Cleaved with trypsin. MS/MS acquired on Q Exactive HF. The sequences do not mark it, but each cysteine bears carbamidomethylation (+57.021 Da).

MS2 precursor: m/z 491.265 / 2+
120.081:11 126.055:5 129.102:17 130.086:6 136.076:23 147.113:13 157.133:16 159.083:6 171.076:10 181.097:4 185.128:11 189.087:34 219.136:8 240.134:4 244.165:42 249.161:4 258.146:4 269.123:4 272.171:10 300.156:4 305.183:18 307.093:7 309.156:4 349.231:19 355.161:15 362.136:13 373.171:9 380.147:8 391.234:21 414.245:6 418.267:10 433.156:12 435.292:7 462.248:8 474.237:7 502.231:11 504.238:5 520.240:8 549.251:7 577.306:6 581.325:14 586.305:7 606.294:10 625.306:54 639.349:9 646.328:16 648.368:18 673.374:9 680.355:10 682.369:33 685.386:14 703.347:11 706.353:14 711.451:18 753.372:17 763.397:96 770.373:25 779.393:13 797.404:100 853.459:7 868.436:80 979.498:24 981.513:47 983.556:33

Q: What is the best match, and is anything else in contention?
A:
- LADTYLSAK [very high, 99%]

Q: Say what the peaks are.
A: 129.102 -> y(1)-H2O; 130.086 -> y(1)-NH3; 136.076 -> imm Y; 147.113 -> y(1); 157.133 -> a(2); 185.128 -> b(2); 300.156 -> b(3); 305.183 -> y(3); 362.136 -> int(DTY-H2O); 380.147 -> int(DTY); 418.267 -> y(4); 581.325 -> y(5); 682.369 -> y(6); 779.393 -> y(7)-H2O; 797.404 -> y(7); 868.436 -> y(8)